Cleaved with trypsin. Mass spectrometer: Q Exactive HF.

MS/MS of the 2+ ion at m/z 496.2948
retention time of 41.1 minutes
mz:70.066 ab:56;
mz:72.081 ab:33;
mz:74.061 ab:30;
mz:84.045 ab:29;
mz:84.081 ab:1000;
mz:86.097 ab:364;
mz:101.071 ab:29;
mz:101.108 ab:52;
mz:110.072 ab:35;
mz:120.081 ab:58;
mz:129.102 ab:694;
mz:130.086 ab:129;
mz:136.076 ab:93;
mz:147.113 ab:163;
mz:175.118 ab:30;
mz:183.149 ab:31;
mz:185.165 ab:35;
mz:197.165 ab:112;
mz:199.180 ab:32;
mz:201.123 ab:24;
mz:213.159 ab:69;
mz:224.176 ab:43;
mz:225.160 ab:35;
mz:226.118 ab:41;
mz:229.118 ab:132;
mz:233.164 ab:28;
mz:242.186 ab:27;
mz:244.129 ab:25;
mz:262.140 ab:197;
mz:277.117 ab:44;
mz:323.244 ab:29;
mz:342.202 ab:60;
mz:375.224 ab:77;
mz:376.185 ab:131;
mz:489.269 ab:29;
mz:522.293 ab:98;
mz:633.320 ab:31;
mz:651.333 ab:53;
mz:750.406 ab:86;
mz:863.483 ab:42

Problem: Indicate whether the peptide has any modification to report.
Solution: Nope.

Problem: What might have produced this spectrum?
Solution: KLVEFLDK (0.99)

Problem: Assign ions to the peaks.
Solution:
147.113 y1
262.140 y2
375.224 y3
522.293 y4
651.333 y5
750.406 y6
863.483 y7
242.186 b2
129.102 y1-H2O
130.086 y1-NH3
244.129 y2-H2O
633.320 y5-H2O
224.176 b2-H2O
225.160 b2-NH3
323.244 b3-H2O
101.108 a1
342.202 internal LVE
376.185 internal VEF
489.269 internal LVEF
72.081 Imm-V
84.045 Imm-E-H2O
84.081 Imm-K-NH3
86.097 Imm-L/I
120.081 Imm-F

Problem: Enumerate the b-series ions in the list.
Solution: b2.

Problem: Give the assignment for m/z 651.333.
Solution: m/z: 651.333 | Ion: y5 | Description: the last 5 residues (EFLDK), charge 1+

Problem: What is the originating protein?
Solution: ATP synthase subunit alpha (atpA, A0A1I7NTI0, Hyphomicrobium facile), residues 495 to 502; the same sequence is also encoded elsewhere (other genes: 1).

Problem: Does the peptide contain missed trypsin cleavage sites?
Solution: Cleavage was missed after K1, for a total of 1.